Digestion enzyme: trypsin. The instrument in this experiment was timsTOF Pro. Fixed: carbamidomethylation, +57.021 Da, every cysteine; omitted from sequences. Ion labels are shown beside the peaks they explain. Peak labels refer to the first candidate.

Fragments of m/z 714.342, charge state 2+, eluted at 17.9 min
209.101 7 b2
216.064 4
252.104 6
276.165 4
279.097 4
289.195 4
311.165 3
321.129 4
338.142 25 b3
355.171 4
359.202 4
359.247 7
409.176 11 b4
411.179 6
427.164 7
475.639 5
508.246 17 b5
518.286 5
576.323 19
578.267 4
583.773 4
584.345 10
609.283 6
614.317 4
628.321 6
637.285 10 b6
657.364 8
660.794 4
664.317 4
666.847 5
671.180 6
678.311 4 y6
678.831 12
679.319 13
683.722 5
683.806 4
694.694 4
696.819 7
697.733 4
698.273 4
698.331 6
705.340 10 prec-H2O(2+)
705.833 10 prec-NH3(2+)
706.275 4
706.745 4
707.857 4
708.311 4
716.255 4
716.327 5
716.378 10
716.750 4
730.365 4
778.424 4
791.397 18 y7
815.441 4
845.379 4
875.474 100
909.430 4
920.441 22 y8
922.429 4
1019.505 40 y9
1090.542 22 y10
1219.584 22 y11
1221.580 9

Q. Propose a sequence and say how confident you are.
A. AHEAVELTAAEMR 99%